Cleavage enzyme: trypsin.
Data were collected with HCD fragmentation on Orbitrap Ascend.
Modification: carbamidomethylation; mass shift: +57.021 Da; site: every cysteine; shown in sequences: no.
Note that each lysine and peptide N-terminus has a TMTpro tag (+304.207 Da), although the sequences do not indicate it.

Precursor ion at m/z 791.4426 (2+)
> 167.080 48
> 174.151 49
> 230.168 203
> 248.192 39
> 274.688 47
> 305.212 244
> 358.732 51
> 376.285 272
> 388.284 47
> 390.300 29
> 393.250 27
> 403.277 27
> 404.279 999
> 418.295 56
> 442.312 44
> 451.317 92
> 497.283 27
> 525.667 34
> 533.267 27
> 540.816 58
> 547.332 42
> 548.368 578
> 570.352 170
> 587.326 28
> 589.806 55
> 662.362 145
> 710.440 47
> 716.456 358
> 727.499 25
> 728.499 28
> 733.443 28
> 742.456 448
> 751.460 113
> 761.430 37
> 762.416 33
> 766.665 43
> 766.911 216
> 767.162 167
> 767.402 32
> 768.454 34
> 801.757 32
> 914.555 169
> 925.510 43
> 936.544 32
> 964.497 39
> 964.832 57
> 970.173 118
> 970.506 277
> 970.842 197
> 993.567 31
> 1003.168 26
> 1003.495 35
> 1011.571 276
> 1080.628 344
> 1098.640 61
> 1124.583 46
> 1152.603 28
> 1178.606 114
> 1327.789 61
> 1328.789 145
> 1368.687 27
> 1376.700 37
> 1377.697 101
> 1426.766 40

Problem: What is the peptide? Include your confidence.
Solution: VPS[+79.9663]PTPAPK
Confidence: 0.99

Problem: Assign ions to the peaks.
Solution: intact tag at 305.21 | y_4^2 at 358.73 | a_1 at 376.29 | b_1 at 404.28 | y_1 at 451.32 | y_8-H3PO4^2 at 540.82 | y_2 at 548.37 | b_3-H3PO4 at 570.35 | y_8^2 at 589.81 | y_4 at 716.46 | p-H3PO4^2 at 742.46 | b_5-H3PO4 at 768.45 | y_6 at 914.56 | b_7-H3PO4 at 936.54 | y_8-H3PO4 at 1080.63 | y_8 at 1178.61

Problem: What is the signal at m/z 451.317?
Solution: m/z 451.317 is y_1: the last residue (K), charge 1+.

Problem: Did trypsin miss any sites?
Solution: No missed cleavages.

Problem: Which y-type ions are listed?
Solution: y1, y2, y4, y6 and y8.